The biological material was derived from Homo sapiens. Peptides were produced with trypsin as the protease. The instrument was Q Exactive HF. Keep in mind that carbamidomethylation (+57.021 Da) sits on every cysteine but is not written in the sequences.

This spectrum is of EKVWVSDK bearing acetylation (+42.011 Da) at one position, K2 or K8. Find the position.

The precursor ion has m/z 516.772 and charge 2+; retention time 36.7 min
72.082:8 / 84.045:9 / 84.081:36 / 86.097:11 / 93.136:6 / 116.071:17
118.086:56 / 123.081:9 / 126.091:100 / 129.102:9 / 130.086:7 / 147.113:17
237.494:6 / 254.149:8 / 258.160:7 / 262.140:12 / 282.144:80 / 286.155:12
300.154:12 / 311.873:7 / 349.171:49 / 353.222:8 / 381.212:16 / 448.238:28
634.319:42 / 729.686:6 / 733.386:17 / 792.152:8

y3 at 349.171, y4 at 448.238 and y5 at 634.319: consistent with K2, not with K8. The modification sits at K2, so the peptide is EK[Acetyl]VWVSDK.

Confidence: 98%
Marked peaks: {"immonium V": 72.082, "immonium E-H2O": 84.045, "immonium K-NH3": 84.081, "immonium K(ac)-NH3": 126.091, "y1-H2O": 129.102, "y1-NH3": 130.086, "y1": 147.113, "internal-VW-CO": 258.160, "y2": 262.140, "b2-H2O": 282.144, "internal-VW": 286.155, "b2": 300.154, "y3": 349.171, "b3-H2O": 381.212, "y4": 448.238, "y5": 634.319, "y6": 733.386}